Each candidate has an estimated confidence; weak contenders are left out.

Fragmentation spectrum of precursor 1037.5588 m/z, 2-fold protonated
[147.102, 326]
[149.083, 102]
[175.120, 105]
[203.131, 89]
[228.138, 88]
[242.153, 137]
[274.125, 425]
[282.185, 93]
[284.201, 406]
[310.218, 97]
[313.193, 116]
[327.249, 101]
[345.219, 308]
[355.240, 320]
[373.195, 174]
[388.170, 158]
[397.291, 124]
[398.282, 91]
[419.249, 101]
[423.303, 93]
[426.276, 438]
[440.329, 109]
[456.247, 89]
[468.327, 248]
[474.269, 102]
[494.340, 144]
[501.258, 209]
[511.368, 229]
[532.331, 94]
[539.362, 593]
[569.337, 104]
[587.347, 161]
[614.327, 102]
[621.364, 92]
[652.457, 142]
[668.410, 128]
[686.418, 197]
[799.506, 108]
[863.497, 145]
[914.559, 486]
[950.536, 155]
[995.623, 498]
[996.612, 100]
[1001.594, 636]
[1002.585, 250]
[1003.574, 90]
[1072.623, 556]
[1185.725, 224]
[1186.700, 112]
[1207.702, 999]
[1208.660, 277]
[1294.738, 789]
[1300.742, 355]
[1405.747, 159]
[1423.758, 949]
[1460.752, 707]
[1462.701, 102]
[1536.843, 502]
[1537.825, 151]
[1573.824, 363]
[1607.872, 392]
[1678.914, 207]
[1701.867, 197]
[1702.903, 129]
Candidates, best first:
1) IC[Carbamidomethyl]VQLC[Carbamidomethyl]DLASPTALLIMR - 99%
Calculated monoisotopic mass: 2073.0785 Da | Cleavages seen: 12 of 17 | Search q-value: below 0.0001 | From protein: Protein virilizer homolog (VIRMA, Q69YN4) | Taxon: Homo sapiens | Neutral mass: 2073.103 Da | Residues the ladder does not order: I1-C2, P11-L14, I16-M17
Matched peaks: {"175.120": "y1", "274.125": "b2", "373.195": "b3", "388.170": "int C[Carbamidomethyl]VQ", "419.249": "y3", "501.258": "b4", "532.331": "y4", "614.327": "b5", "799.506": "y7-H2O", "914.559": "y8", "1001.594": "y9", "1072.623": "y10", "1185.725": "y11", "1300.742": "y12", "1460.752": "y13", "1573.824": "y14"}

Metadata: The material is from Homo sapiens. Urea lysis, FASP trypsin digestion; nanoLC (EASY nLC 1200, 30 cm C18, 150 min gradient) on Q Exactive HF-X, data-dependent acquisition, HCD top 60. Recorded for this sample: strain: HK-2; material: cells. Enzyme used for proteolysis: trypsin. Precursors were fragmented using HCD.